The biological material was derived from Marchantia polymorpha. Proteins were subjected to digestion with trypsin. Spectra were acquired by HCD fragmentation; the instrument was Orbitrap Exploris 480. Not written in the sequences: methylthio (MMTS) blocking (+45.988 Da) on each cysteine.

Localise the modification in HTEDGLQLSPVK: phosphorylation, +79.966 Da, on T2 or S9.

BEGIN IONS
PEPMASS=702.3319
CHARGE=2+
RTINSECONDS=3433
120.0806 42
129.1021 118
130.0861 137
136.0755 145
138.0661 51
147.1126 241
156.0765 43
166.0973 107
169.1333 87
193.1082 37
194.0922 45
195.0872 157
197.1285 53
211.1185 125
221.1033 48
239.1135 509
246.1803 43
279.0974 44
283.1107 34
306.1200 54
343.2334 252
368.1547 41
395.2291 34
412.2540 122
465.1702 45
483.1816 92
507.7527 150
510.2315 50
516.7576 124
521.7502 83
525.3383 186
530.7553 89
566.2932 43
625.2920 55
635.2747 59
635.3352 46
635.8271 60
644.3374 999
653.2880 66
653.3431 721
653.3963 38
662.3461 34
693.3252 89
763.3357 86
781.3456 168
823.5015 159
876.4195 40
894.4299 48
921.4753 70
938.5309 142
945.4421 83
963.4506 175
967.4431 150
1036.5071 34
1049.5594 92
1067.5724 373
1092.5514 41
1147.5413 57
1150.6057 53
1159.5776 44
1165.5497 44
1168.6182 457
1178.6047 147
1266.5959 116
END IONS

The site is S9, that is, HTEDGLQLS[+79.9663]PVK. The ion evidence from b2 at 239.1135, b4 at 483.1816 and b7 at 781.3456 matches a modified S9 and not a modification on T2.

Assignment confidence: high
Fragment matches: 129.1021 y1-H2O, 130.0861 y1-NH3, 147.1126 y1, 169.1333 int. PV-CO, 197.1285 int. PV, 211.1185 a2, 221.1033 b2-H2O, 239.1135 b2, 246.1803 y2, 343.2334 y3, 368.1547 b3, 412.2540 y4-H3PO4, 465.1702 b4-H2O, 483.1816 b4, 510.2315 y4, 525.3383 y5-H3PO4, 530.7553 b10-H3PO4^2, 625.2920 y11-NH3^2, 635.2747 b6-H2O, 653.2880 b6, 653.3431 precursor-H3PO4^2, 653.3963 y6-H3PO4, 693.3252 precursor-H2O^2, 763.3357 b7-H2O, 781.3456 b7, 823.5015 y8-H3PO4, 876.4195 b8-H2O, 894.4299 b8, 921.4753 y8, 938.5309 y9-H3PO4, 963.4506 b9-H3PO4, 1036.5071 y9, 1067.5724 y10-H3PO4, 1147.5413 y10-H2O, 1159.5776 b11-H3PO4, 1165.5497 y10, 1168.6182 y11-H3PO4, 1266.5959 y11